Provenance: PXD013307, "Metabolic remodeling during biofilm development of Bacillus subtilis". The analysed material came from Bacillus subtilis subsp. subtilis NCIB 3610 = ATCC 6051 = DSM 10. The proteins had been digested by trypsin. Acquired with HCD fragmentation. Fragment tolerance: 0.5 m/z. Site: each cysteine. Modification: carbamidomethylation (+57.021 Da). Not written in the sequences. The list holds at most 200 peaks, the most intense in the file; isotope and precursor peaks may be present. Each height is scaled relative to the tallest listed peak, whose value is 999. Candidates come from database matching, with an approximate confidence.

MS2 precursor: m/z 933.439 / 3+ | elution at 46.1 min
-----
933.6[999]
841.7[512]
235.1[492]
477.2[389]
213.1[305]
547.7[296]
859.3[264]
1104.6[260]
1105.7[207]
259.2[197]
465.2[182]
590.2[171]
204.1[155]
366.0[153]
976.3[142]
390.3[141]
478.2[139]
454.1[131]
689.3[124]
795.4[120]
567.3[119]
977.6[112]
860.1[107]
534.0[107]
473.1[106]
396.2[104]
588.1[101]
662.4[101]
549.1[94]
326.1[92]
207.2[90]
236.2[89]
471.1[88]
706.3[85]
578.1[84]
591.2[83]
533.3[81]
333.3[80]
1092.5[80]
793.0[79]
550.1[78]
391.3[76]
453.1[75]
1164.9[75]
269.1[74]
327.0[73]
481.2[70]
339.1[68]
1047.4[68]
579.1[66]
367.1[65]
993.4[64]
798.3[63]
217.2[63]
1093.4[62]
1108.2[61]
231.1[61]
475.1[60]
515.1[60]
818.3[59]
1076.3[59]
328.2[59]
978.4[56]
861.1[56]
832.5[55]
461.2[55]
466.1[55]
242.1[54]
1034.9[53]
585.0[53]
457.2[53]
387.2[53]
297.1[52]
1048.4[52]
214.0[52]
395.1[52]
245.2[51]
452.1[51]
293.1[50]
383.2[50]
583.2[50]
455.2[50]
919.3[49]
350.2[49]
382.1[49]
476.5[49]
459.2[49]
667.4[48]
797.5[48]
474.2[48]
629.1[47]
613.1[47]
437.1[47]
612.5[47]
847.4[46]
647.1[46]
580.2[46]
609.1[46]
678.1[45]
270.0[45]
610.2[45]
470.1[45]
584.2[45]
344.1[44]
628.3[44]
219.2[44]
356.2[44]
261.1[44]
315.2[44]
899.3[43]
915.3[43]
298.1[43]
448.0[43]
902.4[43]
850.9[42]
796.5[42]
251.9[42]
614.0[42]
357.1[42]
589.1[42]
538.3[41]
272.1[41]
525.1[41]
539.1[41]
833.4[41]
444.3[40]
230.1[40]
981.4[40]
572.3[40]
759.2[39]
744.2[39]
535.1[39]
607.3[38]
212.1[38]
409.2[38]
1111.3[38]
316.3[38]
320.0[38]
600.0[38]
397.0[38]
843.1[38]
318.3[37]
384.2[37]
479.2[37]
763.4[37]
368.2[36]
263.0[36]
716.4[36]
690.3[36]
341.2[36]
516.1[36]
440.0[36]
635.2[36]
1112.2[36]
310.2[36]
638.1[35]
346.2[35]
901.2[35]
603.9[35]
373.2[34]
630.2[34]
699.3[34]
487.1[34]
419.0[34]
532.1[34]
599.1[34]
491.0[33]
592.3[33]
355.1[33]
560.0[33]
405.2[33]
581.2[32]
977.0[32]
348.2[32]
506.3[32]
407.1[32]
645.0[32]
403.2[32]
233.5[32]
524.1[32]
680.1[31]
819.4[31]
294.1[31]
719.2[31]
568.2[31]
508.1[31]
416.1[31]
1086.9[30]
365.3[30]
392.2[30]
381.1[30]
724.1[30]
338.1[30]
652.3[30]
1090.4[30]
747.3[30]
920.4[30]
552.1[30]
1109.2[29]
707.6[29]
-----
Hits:
#1 SGNPDIM[Oxidation]DGVDPHMVIGAGTEVISGEGK, probability 98%
Modified residues: oxidation on M7
Calculated monoisotopic mass: 2797.2899 Da
Bond coverage: 12 of 27
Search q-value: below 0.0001
Protein: Urease subunit alpha (ureC, P77837)
Residues: 100-127
Observed mass: 2797.295 Da
Fragment ions: 204.1 -> y2; 242.1 -> b3-NH3; 259.2 -> b3; 338.1 -> b4-H2O; 339.1 -> b4-NH3; 356.2 -> b4; 453.1 -> b5-H2O; 459.2 -> y5-H2O; 471.1 -> b5; 477.2 -> y5; 478.2 -> y5 isotope; 572.3 -> y6-H2O; 590.2 -> y6; 591.2 -> y6 isotope; 689.3 -> y7; 690.3 -> y7 isotope; 793.0 -> y16^2; 841.7 -> y17^2; 902.4 -> y9-NH3; 977.0 -> y20^2; 1104.6 -> y12; 1105.7 -> y12 isotope; 1108.2 -> y22^2